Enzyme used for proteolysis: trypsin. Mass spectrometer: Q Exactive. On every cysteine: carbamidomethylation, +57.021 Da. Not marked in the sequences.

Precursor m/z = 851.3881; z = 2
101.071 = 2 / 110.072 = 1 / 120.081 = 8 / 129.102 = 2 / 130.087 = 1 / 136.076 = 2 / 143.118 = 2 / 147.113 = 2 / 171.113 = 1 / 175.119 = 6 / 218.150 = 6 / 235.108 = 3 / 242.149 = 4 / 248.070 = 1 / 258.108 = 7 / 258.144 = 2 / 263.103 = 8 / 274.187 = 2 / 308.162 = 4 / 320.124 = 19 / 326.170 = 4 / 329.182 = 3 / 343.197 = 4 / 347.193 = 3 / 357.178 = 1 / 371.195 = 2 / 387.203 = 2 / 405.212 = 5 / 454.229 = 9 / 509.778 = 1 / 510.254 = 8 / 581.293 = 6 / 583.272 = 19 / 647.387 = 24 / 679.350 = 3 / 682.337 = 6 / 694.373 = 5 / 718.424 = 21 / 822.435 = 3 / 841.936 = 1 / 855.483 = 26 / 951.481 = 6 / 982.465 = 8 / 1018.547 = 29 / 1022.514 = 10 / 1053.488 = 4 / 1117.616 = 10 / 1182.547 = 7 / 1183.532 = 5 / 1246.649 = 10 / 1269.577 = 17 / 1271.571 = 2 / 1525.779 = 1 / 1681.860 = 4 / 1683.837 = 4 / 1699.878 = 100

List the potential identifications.
FDGLSCAEQLAYEAK
ID confidence: 0.90

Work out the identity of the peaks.
101.071 Imm-Q, 120.081 Imm-F, 129.102 y1-H2O, 130.087 y1-NH3, 136.076 Imm-Y, 147.113 y1, 218.150 y2, 235.108 a2, 258.144 GLS internal, 263.103 b2, 320.124 b3, 329.182 y3-H2O, 347.193 y3, 371.195 EQL internal, 510.254 y4, 581.293 y5, 694.373 y6, 822.435 y7, 951.481 y8, 1022.514 y9, 1182.547 y10, 1269.577 y11

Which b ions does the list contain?
b2 and b3.

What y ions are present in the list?
y1, y2, y3, y4, y5, y6, y7, y8, y9, y10 and y11.

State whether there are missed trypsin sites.
Count: 0.